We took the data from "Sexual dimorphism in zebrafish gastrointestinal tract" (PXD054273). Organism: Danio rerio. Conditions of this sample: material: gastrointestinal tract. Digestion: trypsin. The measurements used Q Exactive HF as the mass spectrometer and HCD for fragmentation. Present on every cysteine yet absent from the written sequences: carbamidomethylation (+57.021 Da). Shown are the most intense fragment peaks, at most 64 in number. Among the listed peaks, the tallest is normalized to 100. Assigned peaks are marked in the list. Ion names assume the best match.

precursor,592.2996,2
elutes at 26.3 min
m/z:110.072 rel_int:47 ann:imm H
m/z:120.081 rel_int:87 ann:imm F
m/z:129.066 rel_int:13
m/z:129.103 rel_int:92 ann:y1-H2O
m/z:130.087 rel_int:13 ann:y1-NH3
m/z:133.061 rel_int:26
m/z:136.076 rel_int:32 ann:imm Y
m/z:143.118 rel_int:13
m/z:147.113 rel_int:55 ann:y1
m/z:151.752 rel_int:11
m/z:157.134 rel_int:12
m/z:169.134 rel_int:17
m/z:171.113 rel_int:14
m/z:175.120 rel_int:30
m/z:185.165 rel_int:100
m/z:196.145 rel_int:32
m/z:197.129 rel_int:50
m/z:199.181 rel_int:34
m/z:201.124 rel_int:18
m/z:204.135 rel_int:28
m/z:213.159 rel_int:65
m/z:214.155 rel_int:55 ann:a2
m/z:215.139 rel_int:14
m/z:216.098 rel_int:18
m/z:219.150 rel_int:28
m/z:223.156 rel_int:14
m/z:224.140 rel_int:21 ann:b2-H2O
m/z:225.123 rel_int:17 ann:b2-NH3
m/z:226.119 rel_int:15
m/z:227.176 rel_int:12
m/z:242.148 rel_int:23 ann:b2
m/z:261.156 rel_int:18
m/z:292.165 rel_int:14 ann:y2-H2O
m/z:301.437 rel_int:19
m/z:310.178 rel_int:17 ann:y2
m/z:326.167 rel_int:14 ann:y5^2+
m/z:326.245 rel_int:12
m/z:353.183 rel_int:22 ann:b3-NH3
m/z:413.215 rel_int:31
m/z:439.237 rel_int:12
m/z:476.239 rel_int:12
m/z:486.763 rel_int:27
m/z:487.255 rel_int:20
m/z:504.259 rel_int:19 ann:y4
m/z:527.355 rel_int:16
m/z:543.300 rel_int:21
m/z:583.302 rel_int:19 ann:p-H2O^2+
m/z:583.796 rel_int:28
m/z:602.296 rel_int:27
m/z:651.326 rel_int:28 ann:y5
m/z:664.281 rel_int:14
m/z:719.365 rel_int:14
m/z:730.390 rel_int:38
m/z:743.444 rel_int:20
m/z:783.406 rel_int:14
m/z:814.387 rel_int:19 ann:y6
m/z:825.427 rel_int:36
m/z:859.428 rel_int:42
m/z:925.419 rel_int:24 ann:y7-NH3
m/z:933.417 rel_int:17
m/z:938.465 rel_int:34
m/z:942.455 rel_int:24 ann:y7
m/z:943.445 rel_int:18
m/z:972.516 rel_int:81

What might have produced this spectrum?
QIQYFGHYK - secure, 99%

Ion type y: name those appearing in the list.
y1, y2, y4, y5, y6 and y7.

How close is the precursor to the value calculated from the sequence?
The calculated value is m/z 592.2984, and the resulting error is +2.1 ppm.

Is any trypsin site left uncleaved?
None present.

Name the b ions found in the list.
b2.